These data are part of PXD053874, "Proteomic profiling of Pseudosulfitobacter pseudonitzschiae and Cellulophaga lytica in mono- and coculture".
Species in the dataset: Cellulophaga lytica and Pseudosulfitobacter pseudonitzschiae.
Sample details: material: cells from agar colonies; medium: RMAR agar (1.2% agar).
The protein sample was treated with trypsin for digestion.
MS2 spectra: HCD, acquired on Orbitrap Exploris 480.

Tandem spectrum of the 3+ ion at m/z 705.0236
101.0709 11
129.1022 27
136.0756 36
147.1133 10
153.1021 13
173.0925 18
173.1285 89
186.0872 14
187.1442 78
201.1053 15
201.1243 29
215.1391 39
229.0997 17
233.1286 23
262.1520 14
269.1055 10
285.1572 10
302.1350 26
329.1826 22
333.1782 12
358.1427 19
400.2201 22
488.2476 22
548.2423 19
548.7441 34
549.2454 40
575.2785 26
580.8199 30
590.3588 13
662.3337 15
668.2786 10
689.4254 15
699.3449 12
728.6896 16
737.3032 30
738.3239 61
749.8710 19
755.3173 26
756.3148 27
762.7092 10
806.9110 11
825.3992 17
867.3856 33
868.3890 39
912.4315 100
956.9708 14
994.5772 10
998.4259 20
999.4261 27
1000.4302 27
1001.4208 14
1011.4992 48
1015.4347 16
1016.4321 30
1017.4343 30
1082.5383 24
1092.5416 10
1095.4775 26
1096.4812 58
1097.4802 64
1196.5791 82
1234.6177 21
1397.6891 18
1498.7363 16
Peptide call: TVTAEITYDDDTVVEVSKK (0.90)
Modified residues: none | Chemical formula: C91H149N21O36 | Theoretical neutral mass: 2112.0474 Da | Cleavages seen: 7 of 18 | Protein's organism: Cellulophaga lytica | Precursor neutral mass: 2112.049 Da | Order taken from the database: T1-V2, T3-I6, D9-V13, E15-K18
Peak assignments:
101.0709 11 ?
129.1022 27 y1-H2O
136.0756 36 imm(Y)
147.1133 10 y1
153.1021 13 ?
173.0925 18 ?
173.1285 89 a2
186.0872 14 ?
187.1442 78 ?
201.1053 15 ?
201.1243 29 b2
215.1391 39 ?
229.0997 17 ?
233.1286 23 ?
262.1520 14 ?
269.1055 10 ?
285.1572 10 ?
302.1350 26 ?
329.1826 22 ?
333.1782 12 ?
358.1427 19 ?
400.2201 22 ?
488.2476 22 ?
548.2423 19 ?
548.7441 34 ?
549.2454 40 ?
575.2785 26 ?
580.8199 30 ?
590.3588 13 y5
662.3337 15 ?
668.2786 10 ?
689.4254 15 y6
699.3449 12 y12++
728.6896 16 ?
737.3032 30 ?
738.3239 61 ?
749.8710 19 y13++
755.3173 26 ?
756.3148 27 ?
762.7092 10 ?
806.9110 11 ?
825.3992 17 ?
867.3856 33 ?
868.3890 39 ?
912.4315 100 ?
956.9708 14 y17++
994.5772 10 ?
998.4259 20 ?
999.4261 27 ?
1000.4302 27 ?
1001.4208 14 ?
1011.4992 48 ?
1015.4347 16 ?
1016.4321 30 ?
1017.4343 30 ?
1082.5383 24 ?
1092.5416 10 ?
1095.4775 26 ?
1096.4812 58 ?
1097.4802 64 ?
1196.5791 82 ?
1234.6177 21 y11
1397.6891 18 y12
1498.7363 16 y13
Probably co-isolated: MHGNDLSPYPMEYSPESR, charge 3, m/z 703.97; its peaks: 262.1520 = y2, 269.1055 = b2, 488.2476 = y4, 575.2785 = y5, 755.3173 = b7, 867.3856 = y7, 998.4259 = y8, 1015.4347 = b9, 1095.4775 = y9